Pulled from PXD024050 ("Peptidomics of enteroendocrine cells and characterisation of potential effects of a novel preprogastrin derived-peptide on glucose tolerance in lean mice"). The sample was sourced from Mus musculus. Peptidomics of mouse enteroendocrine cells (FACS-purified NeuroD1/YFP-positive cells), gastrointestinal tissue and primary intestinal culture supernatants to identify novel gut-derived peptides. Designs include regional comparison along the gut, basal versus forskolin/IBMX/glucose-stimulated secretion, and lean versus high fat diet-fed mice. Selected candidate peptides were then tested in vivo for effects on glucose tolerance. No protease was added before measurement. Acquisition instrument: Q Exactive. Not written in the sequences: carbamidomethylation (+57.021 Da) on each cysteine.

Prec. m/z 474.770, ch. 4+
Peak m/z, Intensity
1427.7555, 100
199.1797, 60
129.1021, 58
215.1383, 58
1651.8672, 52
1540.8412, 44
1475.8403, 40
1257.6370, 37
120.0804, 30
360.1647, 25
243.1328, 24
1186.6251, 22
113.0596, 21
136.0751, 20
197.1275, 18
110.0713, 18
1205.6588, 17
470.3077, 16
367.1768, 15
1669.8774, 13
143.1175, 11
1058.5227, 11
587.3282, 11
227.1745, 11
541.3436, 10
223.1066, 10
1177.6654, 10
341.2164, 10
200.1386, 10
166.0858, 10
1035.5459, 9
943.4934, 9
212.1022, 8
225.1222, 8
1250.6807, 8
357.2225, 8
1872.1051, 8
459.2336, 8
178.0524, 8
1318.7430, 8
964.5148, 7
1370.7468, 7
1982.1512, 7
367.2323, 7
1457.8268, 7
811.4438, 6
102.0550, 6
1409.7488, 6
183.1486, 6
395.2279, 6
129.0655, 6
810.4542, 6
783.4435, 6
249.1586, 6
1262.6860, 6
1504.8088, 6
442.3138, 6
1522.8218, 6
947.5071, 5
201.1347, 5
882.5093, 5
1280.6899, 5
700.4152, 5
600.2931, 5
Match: LIEIGLAKDDQLKVHGF - 99%
Elemental formula: C87H142N22O25
Theoretical neutral mass: 1895.0516 Da
Bond coverage: 13 of 16
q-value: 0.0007
Protein: Eukaryotic translation initiation factor 1 (Eif1, P48024)
Precursor neutral mass: 1895.051 Da
Ion assignments:
y13	1427.7555
a2	199.1797
int. IE-CO	215.1383
y15-H2O	1651.8672
y14	1540.8412
imm(F)	120.0804
y3	360.1647
int. IE	243.1328
y10	1186.6251
imm(H)	110.0713
y15	1669.8774
y9	1058.5227
y5	587.3282
b2	227.1745
y2	223.1066
int. AK	200.1386
y1	166.0858
y8	943.4934
int. IE-H2O	225.1222
y4	459.2336
y12	1370.7468
y7-NH3	811.4438
imm(E)	102.0550
y13-H2O	1409.7488
y14-H2O	1522.8218
y6	700.4152